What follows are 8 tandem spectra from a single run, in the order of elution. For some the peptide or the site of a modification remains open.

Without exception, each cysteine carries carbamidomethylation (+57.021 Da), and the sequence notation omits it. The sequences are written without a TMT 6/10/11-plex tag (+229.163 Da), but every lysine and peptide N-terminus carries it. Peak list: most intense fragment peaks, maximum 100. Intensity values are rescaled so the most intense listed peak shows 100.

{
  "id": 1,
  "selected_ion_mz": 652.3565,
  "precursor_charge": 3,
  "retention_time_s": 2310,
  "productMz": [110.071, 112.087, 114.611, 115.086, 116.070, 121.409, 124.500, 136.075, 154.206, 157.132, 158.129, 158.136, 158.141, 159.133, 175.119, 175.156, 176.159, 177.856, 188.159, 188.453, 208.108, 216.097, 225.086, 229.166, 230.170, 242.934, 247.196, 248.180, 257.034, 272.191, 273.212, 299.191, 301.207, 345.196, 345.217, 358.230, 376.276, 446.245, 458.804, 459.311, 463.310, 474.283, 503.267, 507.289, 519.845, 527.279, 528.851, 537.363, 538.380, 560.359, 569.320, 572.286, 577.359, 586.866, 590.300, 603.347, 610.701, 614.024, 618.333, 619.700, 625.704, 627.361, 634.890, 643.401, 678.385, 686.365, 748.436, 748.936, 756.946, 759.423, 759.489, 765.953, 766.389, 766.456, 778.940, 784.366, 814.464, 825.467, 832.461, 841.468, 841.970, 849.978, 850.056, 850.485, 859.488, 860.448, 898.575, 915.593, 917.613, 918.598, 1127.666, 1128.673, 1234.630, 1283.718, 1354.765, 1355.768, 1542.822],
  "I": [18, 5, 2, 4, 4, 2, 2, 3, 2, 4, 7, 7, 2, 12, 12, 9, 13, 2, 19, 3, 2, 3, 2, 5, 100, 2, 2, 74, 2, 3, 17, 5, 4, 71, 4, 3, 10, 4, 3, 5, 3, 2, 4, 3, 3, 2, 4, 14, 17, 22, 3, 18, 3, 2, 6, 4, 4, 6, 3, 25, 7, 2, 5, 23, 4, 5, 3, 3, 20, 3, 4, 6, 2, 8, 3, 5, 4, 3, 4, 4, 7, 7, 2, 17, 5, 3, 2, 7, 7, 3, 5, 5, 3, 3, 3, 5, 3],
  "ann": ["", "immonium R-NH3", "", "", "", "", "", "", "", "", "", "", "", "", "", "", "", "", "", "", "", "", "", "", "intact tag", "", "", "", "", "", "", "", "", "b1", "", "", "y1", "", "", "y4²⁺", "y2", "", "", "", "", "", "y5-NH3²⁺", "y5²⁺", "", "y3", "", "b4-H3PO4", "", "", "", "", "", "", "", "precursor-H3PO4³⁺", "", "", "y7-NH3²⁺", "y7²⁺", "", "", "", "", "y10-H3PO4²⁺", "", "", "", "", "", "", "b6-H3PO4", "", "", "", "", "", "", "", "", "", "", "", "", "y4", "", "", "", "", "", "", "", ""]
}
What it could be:
#1 N(+0.98)T(+79.97)GSPDRKPSK (85%)
#2 another sequence or form (15%)
PTMs: deamidation on N1 and phosphorylation on T2; Chemical formula: C72[13C]12H143N19[15N]3O28P; Protein match: Tyrosine-protein kinase BAZ1B (BAZ1B, Q9UIG0); Protein positions: 309-319; Species: Homo sapiens

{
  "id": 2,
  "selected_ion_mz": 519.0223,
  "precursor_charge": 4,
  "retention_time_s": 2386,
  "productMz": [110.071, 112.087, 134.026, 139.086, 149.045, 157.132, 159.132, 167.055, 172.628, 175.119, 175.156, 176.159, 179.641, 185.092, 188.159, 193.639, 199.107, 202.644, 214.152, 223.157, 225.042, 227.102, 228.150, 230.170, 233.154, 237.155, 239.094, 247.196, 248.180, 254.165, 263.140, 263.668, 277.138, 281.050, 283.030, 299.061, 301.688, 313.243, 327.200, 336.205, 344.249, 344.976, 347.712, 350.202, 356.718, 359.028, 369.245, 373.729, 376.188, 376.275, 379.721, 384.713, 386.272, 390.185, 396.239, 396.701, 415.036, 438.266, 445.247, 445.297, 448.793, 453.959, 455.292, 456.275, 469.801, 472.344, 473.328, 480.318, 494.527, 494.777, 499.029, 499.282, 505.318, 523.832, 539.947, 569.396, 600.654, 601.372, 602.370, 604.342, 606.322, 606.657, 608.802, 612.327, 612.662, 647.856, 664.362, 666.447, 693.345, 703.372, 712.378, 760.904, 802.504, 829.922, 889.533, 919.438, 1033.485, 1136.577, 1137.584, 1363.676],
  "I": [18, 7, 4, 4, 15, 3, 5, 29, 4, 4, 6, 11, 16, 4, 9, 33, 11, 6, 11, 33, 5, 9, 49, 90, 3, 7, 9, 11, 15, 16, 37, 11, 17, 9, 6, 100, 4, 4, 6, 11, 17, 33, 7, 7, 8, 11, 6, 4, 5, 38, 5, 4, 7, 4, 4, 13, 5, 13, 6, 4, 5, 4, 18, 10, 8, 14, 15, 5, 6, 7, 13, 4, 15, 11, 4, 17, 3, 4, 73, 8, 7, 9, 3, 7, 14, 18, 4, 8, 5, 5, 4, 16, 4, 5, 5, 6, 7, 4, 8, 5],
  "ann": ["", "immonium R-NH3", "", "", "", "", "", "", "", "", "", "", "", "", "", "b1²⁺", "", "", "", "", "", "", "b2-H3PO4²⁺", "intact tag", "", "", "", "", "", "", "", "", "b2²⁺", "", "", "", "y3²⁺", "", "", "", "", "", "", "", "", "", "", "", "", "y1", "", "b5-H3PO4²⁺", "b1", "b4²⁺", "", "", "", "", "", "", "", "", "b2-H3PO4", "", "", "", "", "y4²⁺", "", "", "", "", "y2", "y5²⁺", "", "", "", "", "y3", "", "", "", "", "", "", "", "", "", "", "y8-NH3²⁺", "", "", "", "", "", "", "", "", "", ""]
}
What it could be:
#1 RS(+79.97)PESCSKPEK selected as M+1 (95%)
PTMs: phosphorylation on S2; Chemical formula: C76[13C]12H150N20[15N]3O29PS; Protein match: Protein ENL (MLLT1, Q03111); Protein positions: 474-484; Species: Homo sapiens

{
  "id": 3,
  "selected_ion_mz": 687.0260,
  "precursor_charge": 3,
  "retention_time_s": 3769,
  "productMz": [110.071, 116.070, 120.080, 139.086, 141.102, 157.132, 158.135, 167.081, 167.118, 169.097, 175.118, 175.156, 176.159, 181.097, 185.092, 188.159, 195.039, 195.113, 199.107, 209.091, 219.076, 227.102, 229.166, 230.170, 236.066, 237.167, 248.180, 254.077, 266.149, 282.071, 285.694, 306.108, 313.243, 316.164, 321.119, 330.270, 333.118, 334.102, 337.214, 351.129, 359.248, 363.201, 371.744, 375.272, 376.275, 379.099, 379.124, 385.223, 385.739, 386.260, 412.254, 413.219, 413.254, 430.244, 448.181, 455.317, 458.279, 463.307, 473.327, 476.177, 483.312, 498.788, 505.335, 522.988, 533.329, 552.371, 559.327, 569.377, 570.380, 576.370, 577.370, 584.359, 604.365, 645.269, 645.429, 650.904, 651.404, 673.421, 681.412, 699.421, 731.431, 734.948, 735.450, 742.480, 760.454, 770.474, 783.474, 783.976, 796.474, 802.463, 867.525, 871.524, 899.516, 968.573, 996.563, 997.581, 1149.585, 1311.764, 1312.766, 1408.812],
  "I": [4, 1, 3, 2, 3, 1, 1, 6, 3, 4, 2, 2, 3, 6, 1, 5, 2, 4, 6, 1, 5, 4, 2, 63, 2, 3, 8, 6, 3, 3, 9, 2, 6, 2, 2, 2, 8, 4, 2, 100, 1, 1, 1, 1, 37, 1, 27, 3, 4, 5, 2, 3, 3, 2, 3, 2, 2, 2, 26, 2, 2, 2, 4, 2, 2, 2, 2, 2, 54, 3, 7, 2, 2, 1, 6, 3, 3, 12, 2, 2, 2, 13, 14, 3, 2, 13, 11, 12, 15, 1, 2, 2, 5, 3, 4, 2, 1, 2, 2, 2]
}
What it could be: no reliable match

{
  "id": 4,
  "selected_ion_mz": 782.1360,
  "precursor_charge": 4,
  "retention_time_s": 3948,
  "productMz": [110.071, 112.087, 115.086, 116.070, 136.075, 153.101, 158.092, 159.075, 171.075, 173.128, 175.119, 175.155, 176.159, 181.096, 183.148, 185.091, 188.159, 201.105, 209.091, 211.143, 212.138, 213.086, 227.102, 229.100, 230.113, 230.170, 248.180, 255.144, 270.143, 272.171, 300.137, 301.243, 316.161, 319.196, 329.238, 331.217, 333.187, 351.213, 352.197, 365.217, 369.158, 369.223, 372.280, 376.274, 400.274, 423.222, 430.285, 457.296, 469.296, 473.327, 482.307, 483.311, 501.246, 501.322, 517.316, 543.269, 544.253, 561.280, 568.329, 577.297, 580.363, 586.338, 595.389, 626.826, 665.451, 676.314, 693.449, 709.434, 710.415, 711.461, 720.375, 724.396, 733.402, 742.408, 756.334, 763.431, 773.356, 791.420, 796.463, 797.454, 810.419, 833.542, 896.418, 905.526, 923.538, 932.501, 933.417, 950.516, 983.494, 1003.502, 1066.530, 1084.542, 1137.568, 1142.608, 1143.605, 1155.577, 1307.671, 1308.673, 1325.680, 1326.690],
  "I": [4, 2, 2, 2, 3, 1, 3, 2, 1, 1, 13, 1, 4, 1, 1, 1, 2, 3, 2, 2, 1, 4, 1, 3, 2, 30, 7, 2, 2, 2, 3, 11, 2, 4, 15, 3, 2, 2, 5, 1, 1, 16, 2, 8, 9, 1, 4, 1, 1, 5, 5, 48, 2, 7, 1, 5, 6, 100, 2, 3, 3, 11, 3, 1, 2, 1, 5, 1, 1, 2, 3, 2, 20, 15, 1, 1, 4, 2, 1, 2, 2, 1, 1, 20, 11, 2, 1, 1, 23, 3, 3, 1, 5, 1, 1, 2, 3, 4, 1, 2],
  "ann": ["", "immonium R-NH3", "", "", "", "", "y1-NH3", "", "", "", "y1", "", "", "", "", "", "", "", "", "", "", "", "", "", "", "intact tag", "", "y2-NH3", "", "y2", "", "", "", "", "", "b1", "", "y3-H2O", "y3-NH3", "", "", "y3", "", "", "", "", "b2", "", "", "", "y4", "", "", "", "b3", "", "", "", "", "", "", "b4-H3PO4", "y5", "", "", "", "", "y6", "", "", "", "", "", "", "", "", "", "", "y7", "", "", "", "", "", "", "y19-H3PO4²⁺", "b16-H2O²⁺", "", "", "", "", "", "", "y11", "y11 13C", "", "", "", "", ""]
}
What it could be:
#1 TVSS(+79.97)PPTSPRPGS(+79.97)AATVSASTSNIIPPR selected as M+1 (25%)
#2 TVSS(+79.97)PPTS(+79.97)PRPGSAATVSASTSNIIPPR selected as M+1 (20%)
#3 TVSS(+79.97)PPTSPRPGSAAT(+79.97)VSASTSNIIPPR selected as M+1 (20%)
#4 another sequence or form (35%)

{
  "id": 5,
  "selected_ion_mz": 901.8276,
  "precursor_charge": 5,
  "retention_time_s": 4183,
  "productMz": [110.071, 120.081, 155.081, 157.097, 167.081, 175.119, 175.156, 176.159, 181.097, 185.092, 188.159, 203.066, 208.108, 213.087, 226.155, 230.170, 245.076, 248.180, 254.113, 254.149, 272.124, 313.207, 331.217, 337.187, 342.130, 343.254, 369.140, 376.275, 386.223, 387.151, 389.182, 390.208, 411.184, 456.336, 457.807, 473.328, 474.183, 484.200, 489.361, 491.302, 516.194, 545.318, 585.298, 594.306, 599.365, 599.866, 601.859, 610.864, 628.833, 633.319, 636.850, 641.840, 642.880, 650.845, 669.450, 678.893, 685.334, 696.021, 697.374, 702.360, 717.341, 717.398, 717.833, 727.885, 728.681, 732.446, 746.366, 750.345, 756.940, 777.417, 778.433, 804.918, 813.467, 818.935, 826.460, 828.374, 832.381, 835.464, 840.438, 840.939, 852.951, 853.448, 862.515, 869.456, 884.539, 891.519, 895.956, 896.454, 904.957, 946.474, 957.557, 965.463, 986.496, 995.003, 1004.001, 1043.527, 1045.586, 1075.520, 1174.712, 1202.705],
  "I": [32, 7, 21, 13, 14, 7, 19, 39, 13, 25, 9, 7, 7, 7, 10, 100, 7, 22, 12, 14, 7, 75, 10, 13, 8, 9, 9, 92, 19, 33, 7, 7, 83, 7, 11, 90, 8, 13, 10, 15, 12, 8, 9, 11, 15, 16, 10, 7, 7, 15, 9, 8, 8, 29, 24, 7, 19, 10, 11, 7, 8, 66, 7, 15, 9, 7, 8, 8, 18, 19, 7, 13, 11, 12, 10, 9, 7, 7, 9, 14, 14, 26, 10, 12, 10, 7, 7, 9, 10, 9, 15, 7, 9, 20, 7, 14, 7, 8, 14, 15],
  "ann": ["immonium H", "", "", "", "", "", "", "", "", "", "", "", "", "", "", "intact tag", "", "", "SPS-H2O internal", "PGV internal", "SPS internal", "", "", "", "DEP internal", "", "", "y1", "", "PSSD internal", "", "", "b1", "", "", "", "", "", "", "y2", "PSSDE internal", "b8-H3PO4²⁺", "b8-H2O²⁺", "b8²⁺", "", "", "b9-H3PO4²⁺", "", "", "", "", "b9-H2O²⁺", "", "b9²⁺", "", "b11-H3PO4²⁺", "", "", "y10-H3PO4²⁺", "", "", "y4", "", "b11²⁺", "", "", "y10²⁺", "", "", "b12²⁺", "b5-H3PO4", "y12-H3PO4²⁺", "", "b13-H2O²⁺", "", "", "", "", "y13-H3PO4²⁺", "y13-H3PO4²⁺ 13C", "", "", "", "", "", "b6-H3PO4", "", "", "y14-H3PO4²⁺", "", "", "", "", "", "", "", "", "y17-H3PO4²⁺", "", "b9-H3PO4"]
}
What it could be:
#1 T(+79.97)PPRDLPTIPGVTSPSSDEPPM(+15.99)EASQSHLRNS(+79.97)PEDK selected as M+1 (75%)
#2 T(+79.97)PPRDLPTIPGVTSPSSDEPPM(+15.99)EASQS(+79.97)HLRNSPEDK selected as M+1 (15%)
#3 another sequence or form (10%)
Protein match: Eukaryotic translation initiation factor 4E-binding protein 1 (EIF4EBP1, Q13541); Protein positions: 70-105; Species: Homo sapiens

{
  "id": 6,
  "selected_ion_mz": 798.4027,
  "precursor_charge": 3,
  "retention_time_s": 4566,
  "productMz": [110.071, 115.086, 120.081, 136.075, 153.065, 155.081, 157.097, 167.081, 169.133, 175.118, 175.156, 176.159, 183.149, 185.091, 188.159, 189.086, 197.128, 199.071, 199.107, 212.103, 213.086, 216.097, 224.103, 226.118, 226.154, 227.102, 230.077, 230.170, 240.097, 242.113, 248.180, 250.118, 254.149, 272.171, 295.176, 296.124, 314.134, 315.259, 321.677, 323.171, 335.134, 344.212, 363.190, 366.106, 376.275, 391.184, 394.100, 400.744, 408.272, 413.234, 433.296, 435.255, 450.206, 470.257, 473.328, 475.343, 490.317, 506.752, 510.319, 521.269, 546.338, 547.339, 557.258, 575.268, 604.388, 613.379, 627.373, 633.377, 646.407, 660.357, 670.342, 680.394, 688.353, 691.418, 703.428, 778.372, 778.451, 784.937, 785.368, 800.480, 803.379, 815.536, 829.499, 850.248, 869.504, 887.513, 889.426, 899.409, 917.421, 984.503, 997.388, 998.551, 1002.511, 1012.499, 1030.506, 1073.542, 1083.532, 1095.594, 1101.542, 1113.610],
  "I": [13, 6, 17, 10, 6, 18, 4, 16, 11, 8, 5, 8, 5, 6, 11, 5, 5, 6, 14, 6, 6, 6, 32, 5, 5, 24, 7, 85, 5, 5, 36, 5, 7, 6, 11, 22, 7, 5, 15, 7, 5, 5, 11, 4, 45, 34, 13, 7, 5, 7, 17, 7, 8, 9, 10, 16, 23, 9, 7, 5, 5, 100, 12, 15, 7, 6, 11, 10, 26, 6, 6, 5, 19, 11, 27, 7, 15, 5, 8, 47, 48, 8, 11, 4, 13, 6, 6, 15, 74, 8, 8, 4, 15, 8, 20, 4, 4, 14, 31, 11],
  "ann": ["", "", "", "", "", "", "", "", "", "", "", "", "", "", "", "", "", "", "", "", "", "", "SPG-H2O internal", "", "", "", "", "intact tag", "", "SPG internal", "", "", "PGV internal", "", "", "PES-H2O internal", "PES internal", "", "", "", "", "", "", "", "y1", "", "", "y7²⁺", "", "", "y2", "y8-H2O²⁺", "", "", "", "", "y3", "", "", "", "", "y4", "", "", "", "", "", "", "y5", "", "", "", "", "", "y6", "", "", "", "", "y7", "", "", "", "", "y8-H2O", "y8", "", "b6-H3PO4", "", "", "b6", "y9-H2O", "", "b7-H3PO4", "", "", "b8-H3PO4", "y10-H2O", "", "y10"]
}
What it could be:
#1 CPS(+79.97)LDN(+0.98)LAVPESPGVGGGK (90%)
PTMs: phosphorylation on S3 and deamidation on N6; Chemical formula: C94[13C]8H168N23[15N]2O36PS; Protein match: Histone-lysine N-methyltransferase 2D (KMT2D, O14686); Protein positions: 2249-2267; Species: Homo sapiens

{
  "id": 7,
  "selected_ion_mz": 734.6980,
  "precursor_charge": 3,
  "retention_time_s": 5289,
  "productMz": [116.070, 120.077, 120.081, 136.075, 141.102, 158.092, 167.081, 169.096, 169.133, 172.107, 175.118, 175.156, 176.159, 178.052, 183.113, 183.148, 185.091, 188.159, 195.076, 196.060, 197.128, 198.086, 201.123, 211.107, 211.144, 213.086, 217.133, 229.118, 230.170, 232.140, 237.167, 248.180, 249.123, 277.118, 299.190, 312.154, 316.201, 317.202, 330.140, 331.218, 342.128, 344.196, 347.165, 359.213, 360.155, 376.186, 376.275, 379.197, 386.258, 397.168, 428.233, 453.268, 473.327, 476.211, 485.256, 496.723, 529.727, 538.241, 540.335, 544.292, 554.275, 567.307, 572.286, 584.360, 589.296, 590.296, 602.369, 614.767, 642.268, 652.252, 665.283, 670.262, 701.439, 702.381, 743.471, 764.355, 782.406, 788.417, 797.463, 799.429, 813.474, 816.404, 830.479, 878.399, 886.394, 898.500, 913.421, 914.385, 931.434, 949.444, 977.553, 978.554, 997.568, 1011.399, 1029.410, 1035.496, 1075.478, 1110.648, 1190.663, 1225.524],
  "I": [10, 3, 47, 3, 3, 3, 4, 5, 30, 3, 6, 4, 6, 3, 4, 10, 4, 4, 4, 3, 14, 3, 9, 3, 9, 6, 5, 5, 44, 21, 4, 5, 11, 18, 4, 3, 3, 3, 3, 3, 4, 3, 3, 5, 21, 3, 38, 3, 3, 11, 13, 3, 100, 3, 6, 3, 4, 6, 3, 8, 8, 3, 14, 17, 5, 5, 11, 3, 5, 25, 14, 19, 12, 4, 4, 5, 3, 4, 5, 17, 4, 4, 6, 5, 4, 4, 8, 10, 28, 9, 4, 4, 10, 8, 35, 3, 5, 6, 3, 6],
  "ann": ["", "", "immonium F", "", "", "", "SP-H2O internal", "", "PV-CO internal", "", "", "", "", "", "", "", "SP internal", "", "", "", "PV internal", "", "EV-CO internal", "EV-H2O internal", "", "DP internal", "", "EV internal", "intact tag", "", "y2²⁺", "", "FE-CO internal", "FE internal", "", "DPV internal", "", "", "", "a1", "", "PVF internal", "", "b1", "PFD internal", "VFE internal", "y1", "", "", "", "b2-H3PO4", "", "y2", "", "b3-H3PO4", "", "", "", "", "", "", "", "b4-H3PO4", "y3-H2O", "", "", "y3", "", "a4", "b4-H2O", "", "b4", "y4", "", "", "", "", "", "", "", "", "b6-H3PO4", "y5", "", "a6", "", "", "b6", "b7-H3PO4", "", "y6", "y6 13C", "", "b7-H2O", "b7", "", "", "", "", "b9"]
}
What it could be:
#1 ES(+79.97)GSPFDPVFEVEPK (90%)
#2 ESGS(+79.97)PFDPVFEVEPK (5%)
PTMs: phosphorylation on S2; Chemical formula: C92[13C]8H151N18[15N]2O33P; Protein match: Activity-dependent neuroprotector homeobox protein (ADNP, Q9H2P0); Protein positions: 888-902; Species: Homo sapiens

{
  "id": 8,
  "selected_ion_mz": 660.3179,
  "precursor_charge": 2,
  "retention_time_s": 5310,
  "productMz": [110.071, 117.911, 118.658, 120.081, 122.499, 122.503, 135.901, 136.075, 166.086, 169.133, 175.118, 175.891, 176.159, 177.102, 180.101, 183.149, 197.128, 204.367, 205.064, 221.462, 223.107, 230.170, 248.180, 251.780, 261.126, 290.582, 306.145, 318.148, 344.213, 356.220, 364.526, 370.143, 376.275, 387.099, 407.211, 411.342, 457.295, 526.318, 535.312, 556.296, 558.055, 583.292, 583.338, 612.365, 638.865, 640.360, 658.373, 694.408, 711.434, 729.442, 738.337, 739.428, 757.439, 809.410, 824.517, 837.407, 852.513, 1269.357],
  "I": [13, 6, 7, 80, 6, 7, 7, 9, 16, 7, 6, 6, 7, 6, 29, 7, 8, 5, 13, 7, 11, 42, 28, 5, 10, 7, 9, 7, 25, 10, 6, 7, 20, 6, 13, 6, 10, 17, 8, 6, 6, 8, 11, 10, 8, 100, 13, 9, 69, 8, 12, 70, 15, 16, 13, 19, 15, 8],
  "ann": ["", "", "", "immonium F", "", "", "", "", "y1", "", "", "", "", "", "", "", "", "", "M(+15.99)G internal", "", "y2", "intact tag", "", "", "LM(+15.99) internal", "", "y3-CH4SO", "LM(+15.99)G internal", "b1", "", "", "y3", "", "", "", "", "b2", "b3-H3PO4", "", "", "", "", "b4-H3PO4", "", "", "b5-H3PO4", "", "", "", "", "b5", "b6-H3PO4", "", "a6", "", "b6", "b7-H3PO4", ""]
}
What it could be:
#1 NLS(+79.97)GGVLM(+15.99)GF (99%)
PTMs: phosphorylation on S3 and oxidation on M8; Chemical formula: C52[13C]4H92N12[15N]O19PS; Protein match: C-myc promoter-binding protein (DENND4A, Q7Z401); Protein positions: 1033-1042; Species: Homo sapiens

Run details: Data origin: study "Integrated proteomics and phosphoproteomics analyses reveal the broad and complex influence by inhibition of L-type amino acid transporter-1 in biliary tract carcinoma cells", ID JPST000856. Source species: Homo sapiens. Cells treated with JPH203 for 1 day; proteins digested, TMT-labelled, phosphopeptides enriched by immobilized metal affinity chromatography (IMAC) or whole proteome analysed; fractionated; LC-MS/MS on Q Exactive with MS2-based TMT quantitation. The sample: strain: KKU-213; material: biliary tract cancer cells; extract: IMAC phosphopeptide enrichment. Digestion enzyme: trypsin. Instrument for these spectra: Q Exactive.